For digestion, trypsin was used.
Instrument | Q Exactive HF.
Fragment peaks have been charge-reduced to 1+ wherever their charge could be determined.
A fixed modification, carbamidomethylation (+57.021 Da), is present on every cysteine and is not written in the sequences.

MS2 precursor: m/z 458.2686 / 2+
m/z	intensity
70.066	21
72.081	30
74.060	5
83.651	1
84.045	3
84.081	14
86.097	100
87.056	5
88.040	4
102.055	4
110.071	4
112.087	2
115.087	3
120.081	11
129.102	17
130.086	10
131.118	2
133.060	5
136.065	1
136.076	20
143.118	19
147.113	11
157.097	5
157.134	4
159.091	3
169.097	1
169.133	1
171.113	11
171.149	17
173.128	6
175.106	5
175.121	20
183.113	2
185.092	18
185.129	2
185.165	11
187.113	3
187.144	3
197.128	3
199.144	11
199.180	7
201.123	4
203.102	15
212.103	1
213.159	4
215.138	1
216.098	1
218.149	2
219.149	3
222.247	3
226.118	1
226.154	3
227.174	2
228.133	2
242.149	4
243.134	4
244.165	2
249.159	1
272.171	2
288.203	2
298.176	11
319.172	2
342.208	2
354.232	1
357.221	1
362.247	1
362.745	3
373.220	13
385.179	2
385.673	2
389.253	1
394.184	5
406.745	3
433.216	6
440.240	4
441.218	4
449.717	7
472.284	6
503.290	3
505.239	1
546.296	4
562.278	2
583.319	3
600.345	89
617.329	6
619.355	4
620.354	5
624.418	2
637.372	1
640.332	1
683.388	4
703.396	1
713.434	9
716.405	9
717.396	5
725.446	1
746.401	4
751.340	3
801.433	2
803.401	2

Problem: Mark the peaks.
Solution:
| m/z | ion |
|---|---|
| 175.121 | y1 +R |
| 288.203 | y2 +L |
| 389.253 | y3 +T |
| 503.290 | y4 +N |
| 600.345 | y5 +P |
| 713.434 | y6 +I |
| 357.221 | y6++ |
| 203.102 | b2 +TT |
| 583.319 | y5-NH3 |
| 185.092 | b2-H2O |
| 298.176 | b3-H2O |
| 74.060 | a1 |
| 175.106 | a2 |
| 187.144 | TI-CO internal |
| 197.128 | TI-H2O internal |
| 212.103 | PN internal |
| 215.138 | TI internal |
| 216.098 | NT internal |
| 70.066 | immonium P |
| 86.097 | immonium L/I |
| 87.056 | immonium N |
| 112.087 | immonium R-NH3 |

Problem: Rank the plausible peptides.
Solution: TTIPNTLR (very strong, 98%)

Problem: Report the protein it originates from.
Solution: Calcium-dependent lipid-binding family protein (At1g48090, A0A1P8AMQ1), residues 2849 to 2856; number of other genes with the same peptide: 6.

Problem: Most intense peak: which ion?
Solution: The peak at m/z 86.097 is the ion immonium L/I, which here means the immonium ion of leucine or isoleucine.